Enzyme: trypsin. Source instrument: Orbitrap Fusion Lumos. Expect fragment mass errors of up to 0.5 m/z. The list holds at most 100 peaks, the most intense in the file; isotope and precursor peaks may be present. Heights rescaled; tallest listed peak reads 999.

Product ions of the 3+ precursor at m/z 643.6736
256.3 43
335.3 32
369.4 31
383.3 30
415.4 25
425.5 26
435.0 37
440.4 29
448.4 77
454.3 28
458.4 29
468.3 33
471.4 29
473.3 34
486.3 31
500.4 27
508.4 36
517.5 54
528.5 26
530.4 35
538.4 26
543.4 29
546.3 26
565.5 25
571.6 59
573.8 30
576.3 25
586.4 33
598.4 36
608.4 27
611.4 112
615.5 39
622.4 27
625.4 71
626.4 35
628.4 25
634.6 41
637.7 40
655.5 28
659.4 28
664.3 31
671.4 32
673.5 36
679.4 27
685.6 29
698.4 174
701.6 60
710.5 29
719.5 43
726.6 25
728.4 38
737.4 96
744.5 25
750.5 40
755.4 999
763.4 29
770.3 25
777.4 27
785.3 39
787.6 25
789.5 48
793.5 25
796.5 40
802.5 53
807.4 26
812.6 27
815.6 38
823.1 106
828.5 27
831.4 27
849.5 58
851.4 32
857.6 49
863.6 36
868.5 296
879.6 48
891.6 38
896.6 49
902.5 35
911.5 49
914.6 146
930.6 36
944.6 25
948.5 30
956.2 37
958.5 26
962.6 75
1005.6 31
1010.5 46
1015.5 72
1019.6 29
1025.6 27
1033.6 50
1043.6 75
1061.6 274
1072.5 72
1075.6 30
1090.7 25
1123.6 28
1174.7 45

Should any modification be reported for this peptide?
Yes, it bears carbamidomethylation on C17.

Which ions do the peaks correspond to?
755.4,y6
868.5,y7
1061.6,b11
698.4,y5
914.6,b10
611.4,y4
737.4,y6-H2O
448.4,y3
1015.5,y8
1072.5,y9
857.6,b9
1174.7,b12
335.3,y2

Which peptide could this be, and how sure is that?
MKVLVAGGTGFIGSYLC[+57.0215]R
Probability: 99%
Also possible: none

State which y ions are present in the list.
y2, y3, y4, y5, y6, y7, y8 and y9.